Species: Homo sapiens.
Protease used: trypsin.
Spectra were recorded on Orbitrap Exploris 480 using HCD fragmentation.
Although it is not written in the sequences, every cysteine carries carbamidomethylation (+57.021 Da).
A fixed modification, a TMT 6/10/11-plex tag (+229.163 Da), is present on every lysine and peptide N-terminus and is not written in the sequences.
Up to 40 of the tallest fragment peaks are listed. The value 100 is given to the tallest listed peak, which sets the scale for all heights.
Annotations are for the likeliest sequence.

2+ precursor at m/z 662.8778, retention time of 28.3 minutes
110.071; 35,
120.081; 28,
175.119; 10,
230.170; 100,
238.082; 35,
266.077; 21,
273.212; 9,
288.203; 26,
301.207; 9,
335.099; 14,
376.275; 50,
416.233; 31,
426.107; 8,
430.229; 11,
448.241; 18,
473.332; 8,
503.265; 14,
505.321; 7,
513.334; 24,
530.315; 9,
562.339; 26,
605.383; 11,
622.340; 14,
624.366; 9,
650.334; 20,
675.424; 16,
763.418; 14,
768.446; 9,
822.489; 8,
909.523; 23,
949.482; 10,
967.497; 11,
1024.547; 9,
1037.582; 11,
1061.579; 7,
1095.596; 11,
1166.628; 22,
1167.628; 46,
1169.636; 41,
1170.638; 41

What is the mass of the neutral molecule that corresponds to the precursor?
Mass (neutral) 1323.741 Da, computed as (m/z − 1.00728) × 2.

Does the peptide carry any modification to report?
Yes. Modification list: deamidation on N2.

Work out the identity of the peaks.
120.081 -> imm. F, 230.170 -> tag ion, 273.212 -> a1, 301.207 -> b1, 376.275 -> y1, 416.233 -> b2, 503.265 -> b3, 505.321 -> y2, 562.339 -> y3, 622.340 -> a4, 650.334 -> b4, 675.424 -> y4, 763.418 -> b5, 822.489 -> y5, 909.523 -> y6, 949.482 -> b7, 1024.547 -> y7

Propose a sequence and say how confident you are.
1. AN[Deamidated]SFLGEK	firm, 99%

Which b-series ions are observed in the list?
b1, b2, b3, b4, b5 and b7.